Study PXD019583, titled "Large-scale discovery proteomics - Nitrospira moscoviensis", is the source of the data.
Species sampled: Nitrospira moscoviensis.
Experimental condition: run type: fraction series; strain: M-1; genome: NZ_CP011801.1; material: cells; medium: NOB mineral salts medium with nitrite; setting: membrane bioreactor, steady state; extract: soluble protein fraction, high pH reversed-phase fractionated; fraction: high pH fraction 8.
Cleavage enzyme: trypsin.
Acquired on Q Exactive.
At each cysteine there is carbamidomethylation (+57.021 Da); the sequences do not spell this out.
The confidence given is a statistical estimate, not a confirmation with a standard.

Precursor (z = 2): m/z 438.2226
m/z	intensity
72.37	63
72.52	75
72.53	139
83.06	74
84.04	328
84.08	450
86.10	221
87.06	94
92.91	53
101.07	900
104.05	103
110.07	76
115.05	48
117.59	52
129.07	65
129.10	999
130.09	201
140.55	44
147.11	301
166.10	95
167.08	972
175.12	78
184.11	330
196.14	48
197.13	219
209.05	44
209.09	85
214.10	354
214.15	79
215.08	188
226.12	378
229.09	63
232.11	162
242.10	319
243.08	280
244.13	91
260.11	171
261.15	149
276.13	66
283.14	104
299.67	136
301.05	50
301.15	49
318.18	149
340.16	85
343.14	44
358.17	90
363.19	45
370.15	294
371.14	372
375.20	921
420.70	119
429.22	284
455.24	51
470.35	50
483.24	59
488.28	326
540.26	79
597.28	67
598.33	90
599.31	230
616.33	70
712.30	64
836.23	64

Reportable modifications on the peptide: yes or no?
Negative.

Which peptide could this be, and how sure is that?
QMQIGGNK
Certainty: 99%
Other possibilities: none close

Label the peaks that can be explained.
imm. Q-NH3 84.04
imm. K-NH3 84.08
imm. L/I 86.10
imm. N 87.06
a_1 101.07
imm. M 104.05
GG internal 115.05
y_1-H2O 129.10
y_1-NH3 130.09
y_1 147.11
GGN internal 229.09
a_2 232.11
b_2-H2O 242.10
b_2-NH3 243.08
y_2-NH3 244.13
b_2 260.11
y_2 261.15
y_3-NH3 301.15
y_3 318.18
y_4-NH3 358.17
b_3-H2O 370.15
b_3-NH3 371.14
y_4 375.20
parent-H2O++ 429.22
b_4-H2O 483.24
y_5 488.28
b_5-H2O 540.26
b_6-H2O 597.28
y_6-NH3 599.31
y_6 616.33
b_7-NH3 712.30

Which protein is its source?
ATP-dependent zinc metalloprotease FtsH (ftsH, A0A0K2GB75), residues 125 to 132.

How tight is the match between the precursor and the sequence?
From the calculated m/z, 438.2238, an error of -2.8 ppm follows.